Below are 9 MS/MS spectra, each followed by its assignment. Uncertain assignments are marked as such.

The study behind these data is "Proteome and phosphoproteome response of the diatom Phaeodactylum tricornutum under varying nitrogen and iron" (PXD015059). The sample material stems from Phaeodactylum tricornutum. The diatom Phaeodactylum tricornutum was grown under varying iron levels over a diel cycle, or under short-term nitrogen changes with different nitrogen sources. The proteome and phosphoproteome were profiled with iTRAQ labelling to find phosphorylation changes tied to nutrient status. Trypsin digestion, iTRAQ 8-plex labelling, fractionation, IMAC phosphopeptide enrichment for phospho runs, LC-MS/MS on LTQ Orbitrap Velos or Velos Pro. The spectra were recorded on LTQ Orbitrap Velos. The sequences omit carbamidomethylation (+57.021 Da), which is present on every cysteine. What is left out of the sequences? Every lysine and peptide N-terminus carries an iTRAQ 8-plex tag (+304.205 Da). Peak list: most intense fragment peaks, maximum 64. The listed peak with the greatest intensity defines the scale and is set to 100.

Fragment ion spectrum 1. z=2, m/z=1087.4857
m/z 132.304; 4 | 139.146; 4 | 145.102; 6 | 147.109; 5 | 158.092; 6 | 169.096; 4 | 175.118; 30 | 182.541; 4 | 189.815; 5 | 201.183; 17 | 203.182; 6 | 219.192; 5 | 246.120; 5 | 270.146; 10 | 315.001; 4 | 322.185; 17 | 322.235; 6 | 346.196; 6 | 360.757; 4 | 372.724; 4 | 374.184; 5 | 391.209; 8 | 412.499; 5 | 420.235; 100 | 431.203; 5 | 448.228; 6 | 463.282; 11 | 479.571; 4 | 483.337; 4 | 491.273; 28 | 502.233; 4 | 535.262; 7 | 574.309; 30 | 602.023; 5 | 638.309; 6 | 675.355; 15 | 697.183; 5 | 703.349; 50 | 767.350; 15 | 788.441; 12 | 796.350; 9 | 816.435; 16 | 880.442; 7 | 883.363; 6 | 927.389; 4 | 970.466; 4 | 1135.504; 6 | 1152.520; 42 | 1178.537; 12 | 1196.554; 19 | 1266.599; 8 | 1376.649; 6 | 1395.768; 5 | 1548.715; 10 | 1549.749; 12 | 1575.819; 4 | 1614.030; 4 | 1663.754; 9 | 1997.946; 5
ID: DAM[Oxidation]ELPATSSSSSTS[Phospho]FR [60%] / DAM[Oxidation]ELPATS[Phospho]SSSSTSFR [10%] / DAM[Oxidation]ELPATSSS[Phospho]SSTSFR [5%] / DAM[Oxidation]ELPATSS[Phospho]SSSTSFR [5%] / anything else [20%]
These differ only in where the modification sits.
Ions assigned under the best match:
mz,ion
158.092,y1-NH3
175.118,y1
270.146,int PAT
322.185,y2
391.209,y3-H3PO4
420.235,b1
463.282,a2
491.273,b2
574.309,b3-CH4SO
638.309,b3
703.349,b4-CH4SO
767.350,b4
816.435,b5-CH4SO
880.442,b5
1196.554,y12-H3PO4

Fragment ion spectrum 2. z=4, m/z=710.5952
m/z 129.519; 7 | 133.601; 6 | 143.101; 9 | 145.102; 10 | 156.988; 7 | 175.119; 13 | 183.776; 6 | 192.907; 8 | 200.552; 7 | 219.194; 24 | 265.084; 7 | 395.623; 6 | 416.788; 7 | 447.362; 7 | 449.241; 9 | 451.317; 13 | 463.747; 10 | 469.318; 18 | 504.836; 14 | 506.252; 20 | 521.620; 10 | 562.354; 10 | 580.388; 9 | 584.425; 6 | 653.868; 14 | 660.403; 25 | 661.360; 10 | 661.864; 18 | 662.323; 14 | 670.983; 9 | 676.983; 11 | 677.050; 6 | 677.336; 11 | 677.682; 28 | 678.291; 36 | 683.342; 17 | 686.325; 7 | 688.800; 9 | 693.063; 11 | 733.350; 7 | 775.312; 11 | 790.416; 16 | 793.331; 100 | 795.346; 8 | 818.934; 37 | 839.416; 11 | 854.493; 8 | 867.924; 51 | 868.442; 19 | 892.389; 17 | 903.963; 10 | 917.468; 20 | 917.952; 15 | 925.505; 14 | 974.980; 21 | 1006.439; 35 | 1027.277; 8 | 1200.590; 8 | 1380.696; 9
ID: SLKADS[Phospho]NTGDGVNVDGDTTER [55%] / SLKADSNT[Phospho]GDGVNVDGDTTER [40%]
These differ only in where the modification sits.
Ions assigned under the best match:
mz,ion
175.119,y1
469.318,b3^2+
504.836,b4^2+
506.252,y4
562.354,b5^2+
653.868,b7-H3PO4^2+
678.291,y6
790.416,b10-H3PO4^2+
793.331,y7
818.934,b11-H3PO4^2+
839.416,b10^2+
867.924,b11^2+
892.389,y8
917.468,b12^2+
925.505,b13-H3PO4^2+
1006.439,y9

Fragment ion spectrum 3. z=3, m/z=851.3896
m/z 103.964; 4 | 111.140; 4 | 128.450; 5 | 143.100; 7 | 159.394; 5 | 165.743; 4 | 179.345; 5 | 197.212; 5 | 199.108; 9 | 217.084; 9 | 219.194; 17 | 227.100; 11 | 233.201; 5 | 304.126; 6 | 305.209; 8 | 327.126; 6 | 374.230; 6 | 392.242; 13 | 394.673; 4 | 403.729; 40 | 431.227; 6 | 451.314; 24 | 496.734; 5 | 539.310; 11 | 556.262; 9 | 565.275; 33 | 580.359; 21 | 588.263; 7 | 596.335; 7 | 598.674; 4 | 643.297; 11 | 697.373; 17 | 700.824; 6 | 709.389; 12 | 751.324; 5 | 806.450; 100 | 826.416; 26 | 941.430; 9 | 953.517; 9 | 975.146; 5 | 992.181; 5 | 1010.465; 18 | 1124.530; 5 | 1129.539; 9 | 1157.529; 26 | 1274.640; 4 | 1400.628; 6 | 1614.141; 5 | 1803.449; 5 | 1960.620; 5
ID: SFGTEDS[Phospho]FQDTFPEEK [98%]
Calculated monoisotopic mass: 2551.1617 Da
Explained intensity: 64%
Ions assigned:
mz,ion
199.108,int PE-CO
217.084,int DT
227.100,int PE
305.209,intact tag
392.242,b1
403.729,y4^2+
451.314,y1
539.310,b2
580.359,y2
596.335,b3
697.373,b4
709.389,y3
806.450,y4
826.416,b5
941.430,b6
953.517,y5
1010.465,b7-H3PO4
1157.529,b8-H3PO4
1400.628,b10-H3PO4

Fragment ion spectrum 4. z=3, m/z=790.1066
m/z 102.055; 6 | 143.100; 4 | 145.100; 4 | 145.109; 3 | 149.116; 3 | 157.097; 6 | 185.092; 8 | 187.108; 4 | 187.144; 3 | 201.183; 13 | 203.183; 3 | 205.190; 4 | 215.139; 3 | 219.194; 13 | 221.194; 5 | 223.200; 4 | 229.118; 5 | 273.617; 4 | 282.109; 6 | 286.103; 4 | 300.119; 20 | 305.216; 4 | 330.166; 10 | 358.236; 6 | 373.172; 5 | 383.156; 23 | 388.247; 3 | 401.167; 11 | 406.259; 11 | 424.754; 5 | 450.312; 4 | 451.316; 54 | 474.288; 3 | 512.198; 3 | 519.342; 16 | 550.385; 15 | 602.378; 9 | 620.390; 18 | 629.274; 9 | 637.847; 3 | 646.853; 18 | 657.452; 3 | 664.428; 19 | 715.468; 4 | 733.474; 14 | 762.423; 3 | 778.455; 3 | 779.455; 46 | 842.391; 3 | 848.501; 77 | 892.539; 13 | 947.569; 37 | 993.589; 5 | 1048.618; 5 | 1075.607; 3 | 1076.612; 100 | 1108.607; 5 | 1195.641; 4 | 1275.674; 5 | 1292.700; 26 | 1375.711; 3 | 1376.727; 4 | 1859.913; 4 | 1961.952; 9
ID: FCKTDDTIDAAAK [99%]
Calculated monoisotopic mass: 2367.2872 Da
Explained intensity: 21%
Ions assigned:
mz,ion
305.216,intact tag
451.316,y1
664.428,y4
762.423,y5-NH3
779.455,y5
892.539,y6
993.589,y7
1108.607,y8
1375.711,b6
1376.727,b6 isotope

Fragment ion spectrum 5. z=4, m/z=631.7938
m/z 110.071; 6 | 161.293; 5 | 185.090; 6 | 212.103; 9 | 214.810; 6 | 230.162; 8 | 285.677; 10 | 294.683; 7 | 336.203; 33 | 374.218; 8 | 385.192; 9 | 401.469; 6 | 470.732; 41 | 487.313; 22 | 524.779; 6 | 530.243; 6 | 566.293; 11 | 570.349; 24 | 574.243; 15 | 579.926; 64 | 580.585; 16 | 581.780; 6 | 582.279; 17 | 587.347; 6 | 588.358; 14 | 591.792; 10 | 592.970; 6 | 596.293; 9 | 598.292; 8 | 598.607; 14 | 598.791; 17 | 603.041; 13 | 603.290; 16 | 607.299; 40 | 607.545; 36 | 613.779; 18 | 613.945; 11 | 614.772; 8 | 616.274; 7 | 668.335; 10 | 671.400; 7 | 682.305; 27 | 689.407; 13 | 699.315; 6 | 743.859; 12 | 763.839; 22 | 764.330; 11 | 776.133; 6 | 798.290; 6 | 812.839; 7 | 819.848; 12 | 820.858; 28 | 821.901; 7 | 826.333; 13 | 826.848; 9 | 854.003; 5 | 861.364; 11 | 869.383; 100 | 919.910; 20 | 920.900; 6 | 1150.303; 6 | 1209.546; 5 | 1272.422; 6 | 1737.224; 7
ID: none found

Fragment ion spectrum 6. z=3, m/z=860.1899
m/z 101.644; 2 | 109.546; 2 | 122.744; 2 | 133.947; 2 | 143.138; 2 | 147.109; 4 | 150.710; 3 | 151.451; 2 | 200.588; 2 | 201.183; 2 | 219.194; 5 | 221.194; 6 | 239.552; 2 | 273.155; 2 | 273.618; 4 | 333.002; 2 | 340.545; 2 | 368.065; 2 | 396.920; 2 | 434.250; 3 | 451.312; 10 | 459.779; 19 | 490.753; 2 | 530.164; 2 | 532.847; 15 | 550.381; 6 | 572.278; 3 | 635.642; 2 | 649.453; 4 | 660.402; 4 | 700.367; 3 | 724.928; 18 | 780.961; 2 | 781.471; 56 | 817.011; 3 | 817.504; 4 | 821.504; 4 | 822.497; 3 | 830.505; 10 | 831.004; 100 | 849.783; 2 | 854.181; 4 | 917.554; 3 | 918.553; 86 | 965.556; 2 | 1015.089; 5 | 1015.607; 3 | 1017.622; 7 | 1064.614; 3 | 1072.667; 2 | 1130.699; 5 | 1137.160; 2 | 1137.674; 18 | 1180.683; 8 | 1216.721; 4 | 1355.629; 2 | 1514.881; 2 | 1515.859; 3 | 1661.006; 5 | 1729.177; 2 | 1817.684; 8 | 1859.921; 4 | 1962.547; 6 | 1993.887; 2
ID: EVKVPSAELVPGDVVK [99%]
Calculated monoisotopic mass: 2577.5510 Da
Explained intensity: 71%
Ions assigned:
mz,ion
434.250,b1
451.312,y1
459.779,y6^2+
532.847,b4^2+
550.381,y2
649.453,y3
660.402,b7^2+
724.928,b8^2+
781.471,b9^2+
821.504,y5
822.497,b10-NH3^2+
831.004,b10^2+
854.181,precursor-H2O^3+
918.553,y6
965.556,b13^2+
1015.089,b14^2+
1015.607,b14^2+ isotope
1017.622,y7
1064.614,b15^2+
1130.699,y8
1514.881,y12
1515.859,y12 isotope
1661.006,b10

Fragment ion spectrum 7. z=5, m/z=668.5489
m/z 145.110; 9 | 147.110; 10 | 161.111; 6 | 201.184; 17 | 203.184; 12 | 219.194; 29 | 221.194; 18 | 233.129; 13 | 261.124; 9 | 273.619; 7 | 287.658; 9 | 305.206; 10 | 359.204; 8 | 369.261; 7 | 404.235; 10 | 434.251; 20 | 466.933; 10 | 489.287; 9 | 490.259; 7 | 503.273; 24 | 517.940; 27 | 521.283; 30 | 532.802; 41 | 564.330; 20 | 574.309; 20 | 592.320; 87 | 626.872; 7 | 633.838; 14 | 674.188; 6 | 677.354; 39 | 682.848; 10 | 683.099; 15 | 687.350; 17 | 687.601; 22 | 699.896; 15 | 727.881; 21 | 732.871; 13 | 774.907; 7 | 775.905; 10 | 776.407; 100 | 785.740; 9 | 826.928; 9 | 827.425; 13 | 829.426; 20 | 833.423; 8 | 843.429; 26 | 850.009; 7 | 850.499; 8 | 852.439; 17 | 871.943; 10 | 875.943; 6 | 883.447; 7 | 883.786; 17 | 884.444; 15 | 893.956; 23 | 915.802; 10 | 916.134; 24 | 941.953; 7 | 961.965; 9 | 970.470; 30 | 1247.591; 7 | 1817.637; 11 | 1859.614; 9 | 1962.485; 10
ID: ESAPYNKGDDTPTSW[Oxidation]SGEKSPR as its M+1 isotope [55%] / ESAPYNKGDDTPTSWSGEKSP[Oxidation]R as its M+1 isotope [25%] / ESAPYNKGDDTP[Oxidation]TSWSGEKSPR as its M+1 isotope [15%]
These differ only in where the modification sits.
Ions assigned under the best match:
mz,ion
233.129,int PY-CO
261.124,int PY
359.204,y3
434.251,b1
489.287,y6^2+
503.273,b2-H2O
517.940,y11^3+
521.283,b2
532.802,y7^2+
564.330,a3
574.309,b3-H2O
592.320,b3
633.838,y8^2+
677.354,y9^2+
699.896,b7^2+
727.881,y10^2+
776.407,y11^2+
826.928,y12^2+
827.425,y12^2+ isotope
829.426,y17^3+
843.429,b10^2+
852.439,b5
883.786,y18^3+
884.444,y13^2+
893.956,b11^2+
916.134,y19^3+
941.953,y14^2+
961.965,y15-NH3^2+
970.470,y15^2+

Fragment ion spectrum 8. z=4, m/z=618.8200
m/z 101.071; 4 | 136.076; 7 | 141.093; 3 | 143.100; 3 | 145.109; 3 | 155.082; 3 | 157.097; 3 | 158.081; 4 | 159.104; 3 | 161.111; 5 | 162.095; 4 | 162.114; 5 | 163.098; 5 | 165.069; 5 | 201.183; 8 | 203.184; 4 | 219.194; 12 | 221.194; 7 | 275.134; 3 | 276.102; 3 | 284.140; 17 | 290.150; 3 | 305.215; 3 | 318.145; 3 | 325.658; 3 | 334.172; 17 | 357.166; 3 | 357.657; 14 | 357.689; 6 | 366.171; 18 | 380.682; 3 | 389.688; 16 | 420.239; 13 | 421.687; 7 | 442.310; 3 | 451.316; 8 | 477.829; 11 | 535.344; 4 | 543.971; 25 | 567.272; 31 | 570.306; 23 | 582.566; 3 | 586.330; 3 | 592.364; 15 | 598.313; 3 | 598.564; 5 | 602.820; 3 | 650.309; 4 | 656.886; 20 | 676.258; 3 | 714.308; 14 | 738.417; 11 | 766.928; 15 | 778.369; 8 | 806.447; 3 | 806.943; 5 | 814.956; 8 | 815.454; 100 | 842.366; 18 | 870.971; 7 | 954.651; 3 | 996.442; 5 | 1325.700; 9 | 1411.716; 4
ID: DM[Oxidation]M[Oxidation]QPGYENDAKK as its M+1 isotope [99%]
Calculated monoisotopic mass: 2470.2600 Da
Explained intensity: 59%
Ions assigned:
mz,ion
101.071,immonium Q
136.076,immonium Y
155.082,int PG
276.102,int M[Oxidation]Q
305.215,intact tag
318.145,int PGY
420.239,b1
442.310,y2^2+
451.316,y1
477.829,y3^2+
535.344,y4^2+
543.971,y9^3+
567.272,b2
592.364,y5^2+
650.309,b3-CH4SO
656.886,y6^2+
676.258,int PGYEND
714.308,b3
738.417,y7^2+
766.928,y8^2+
778.369,b4-CH4SO
806.447,y9-H2O^2+
806.943,y9-NH3^2+
815.454,y9^2+
842.366,b4
870.971,y10-NH3^2+
954.651,y3
996.442,b6

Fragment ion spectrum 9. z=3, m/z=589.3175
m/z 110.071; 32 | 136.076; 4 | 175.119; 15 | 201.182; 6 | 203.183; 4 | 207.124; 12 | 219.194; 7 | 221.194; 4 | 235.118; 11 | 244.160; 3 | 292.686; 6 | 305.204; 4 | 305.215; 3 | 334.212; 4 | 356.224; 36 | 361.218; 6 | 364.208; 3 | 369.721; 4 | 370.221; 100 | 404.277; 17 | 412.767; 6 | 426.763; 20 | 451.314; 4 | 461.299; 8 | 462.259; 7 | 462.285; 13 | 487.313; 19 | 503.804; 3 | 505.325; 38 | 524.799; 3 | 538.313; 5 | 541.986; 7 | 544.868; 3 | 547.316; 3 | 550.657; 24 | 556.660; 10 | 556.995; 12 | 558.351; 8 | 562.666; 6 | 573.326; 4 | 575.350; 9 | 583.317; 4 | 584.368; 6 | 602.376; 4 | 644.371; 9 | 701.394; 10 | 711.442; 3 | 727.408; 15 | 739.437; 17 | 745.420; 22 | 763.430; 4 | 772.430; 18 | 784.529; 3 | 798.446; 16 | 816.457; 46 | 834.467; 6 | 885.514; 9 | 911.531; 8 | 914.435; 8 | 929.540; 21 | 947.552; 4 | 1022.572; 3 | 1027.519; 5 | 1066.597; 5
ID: VTPHLATS[Phospho]ITSVR [80%] / VTPHLAT[Phospho]SITSVR [15%]
These differ only in where the modification sits.
Ions assigned under the best match:
mz,ion
110.071,immonium H
175.119,y1
207.124,int PH-CO
235.118,int PH
305.215,intact tag
361.218,y3
370.221,b4^2+
404.277,b1
426.763,b5^2+
462.259,y4
462.285,b6^2+
487.313,b2-H2O
503.804,b7-H2O^2+
505.325,b2
547.316,b8-H3PO4^2+
556.660,precursor-H3PO4^3+
556.995,precursor-H3PO4^3+ isotope
575.350,y5
583.317,precursor-H2O^3+
584.368,b3-H2O
602.376,b3
644.371,y6-H3PO4
711.442,a4
739.437,b4
745.420,y7-H3PO4
816.457,y8-H3PO4
914.435,y8
929.540,y9-H3PO4
1027.519,y9
1066.597,y10-H3PO4